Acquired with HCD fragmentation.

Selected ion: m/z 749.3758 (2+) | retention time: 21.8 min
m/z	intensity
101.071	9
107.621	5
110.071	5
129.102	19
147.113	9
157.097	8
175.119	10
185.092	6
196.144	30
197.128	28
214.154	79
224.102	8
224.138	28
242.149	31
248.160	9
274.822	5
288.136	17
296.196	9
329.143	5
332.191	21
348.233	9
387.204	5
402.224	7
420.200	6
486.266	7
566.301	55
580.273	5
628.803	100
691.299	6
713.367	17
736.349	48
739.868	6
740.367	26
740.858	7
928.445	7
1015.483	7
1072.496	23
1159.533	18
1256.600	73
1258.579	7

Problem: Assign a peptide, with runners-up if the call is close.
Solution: QLPSGSSQFPHGQK
Probability: 99%
Other candidates: none found

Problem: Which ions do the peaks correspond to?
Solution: 101.071 -> a1 | 110.071 -> imm. H | 129.102 -> y1-H2O | 147.113 -> y1 | 157.097 -> int PS-CO | 185.092 -> int PS | 214.154 -> a2 | 224.138 -> b2-H2O | 242.149 -> b2 | 329.143 -> int PSGS | 332.191 -> y3 | 566.301 -> y5 | 580.273 -> y11²⁺ | 628.803 -> y12²⁺ | 713.367 -> y6 | 740.367 -> p-H2O²⁺ | 740.858 -> p-NH3²⁺ | 928.445 -> y8 | 1015.483 -> y9 | 1072.496 -> y10 | 1159.533 -> y11 | 1256.600 -> y12

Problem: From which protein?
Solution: Semenogelin-2 (SEMG2, Q02383), residues 31 to 44.

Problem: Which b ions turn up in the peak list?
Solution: b2.

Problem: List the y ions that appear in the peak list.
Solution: y1, y3, y5, y6, y8, y9, y10, y11 and y12.

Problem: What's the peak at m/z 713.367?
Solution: The ion y6 accounts for m/z 713.367: the last 6 residues (FPHGQK), charge 1+.